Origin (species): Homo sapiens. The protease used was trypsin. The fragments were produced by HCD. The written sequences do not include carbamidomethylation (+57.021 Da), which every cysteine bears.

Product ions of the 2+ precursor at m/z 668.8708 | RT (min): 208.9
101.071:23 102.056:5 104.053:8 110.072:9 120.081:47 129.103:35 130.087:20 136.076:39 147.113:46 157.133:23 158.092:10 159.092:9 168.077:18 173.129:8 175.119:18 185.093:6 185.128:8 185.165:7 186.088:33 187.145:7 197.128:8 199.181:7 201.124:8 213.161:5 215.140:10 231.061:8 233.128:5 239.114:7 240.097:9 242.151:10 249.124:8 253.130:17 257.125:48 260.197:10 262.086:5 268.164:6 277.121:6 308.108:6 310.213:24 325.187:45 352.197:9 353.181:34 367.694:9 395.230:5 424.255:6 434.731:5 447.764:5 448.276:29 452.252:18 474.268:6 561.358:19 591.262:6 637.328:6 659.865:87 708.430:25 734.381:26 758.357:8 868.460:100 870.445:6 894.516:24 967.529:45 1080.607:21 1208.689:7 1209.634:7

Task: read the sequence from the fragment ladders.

The neutral mass is 1335.727 Da for the 2+ precursor at m/z 668.8708.

y ions: C-terminus first, starting mass water plus a proton (19.018):
y1 147.113: +128.095 = K
y2 260.197: +113.084 = L/I
y4 448.276: +188.079 = tentatively G + M, or S + T, order unknown
y5 561.358: +113.082 = L/I
y6 708.430: +147.072 = F
y7 868.460: +160.030 = C(+57.02)
y8 967.529: +99.069 = V
y9 1080.607: +113.078 = L/I
Subtract the last y ion from the whole peptide (MH+): 256.13 = a mass that would fit Q + Q

b ions in order from the N-terminus, measured from a proton (1.007):
b2 186.088: +185.081 = tentatively A + N, or G + Q, order unknown
b3 257.125: +71.037 = A

What the steps support is (185.081 Da)ALVCFL(188.079 Da)LK; they leave the rest open. I and L are not distinguished.

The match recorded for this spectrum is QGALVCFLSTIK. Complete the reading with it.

QG weighs 185.080, for the gap of 185.081.
ST weighs 188.080, for the gap of 188.079.
Its calculated mass is 1335.722 Da, and the precursor gives 1335.727.

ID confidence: 0.99
Peaks accounted for:
  868.460 y7
  659.865 precursor-H2O^2
  257.125 b3
  120.081 F immonium
  147.113 y1
  967.529 y8
  129.103 y1-H2O
  353.181 b4-NH3
  186.088 b2
  448.276 y4
  708.430 y6
  157.133 int(AL-CO)
  101.071 a1
  1080.607 y9
  130.087 y1-NH3
  561.358 y5
  168.077 b2-H2O
  452.252 b5-NH3
  242.151 int(GAL)
  260.197 y2
  215.140 int(TI)
  158.092 a2
  352.197 b4-H2O
  240.097 b3-NH3
  201.124 int(LS)
  197.128 int(TI-H2O)
  173.129 int(LS-CO)
  185.128 int(AL)
  239.114 b3-H2O
  187.145 int(TI-CO)
  185.165 int(LV-CO)
  308.108 int(CF)
  213.161 int(LV)
  434.731 y7^2